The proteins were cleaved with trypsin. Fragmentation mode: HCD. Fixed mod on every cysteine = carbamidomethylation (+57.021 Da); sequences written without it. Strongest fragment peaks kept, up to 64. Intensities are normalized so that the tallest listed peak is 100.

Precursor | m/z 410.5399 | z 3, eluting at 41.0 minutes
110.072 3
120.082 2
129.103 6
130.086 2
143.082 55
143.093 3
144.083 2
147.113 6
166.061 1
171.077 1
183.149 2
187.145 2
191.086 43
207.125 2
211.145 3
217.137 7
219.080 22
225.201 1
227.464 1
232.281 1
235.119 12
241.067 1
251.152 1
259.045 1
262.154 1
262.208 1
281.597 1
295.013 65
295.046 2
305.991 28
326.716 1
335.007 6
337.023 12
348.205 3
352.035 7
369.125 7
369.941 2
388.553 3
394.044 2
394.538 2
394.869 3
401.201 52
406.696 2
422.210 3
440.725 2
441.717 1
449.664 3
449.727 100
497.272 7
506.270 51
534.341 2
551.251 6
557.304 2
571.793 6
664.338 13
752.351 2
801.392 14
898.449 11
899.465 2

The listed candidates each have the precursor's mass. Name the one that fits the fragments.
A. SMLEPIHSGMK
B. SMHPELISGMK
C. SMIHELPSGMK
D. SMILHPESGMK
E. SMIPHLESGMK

Chosen: E (SMIPHLESGMK).

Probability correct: 99%
Identified fragments:
y(1) 147.113
y(4) 422.210
y(5) 551.251
y(6) 664.338
y(7) 801.392
y(7)++ 401.201
y(8) 898.449
y(8)++ 449.727
y(9)++ 506.270
y(10)++ 571.793
b(2) 219.080
y(1)-H2O 129.103
y(1)-NH3 130.086
y(8)-H2O++ 440.725
a(2) 191.086
int IP-CO 183.149
int PH-CO 207.125
int IP 211.145
int PH 235.119
int HL 251.152
int IPH 348.205
Imm-H 110.072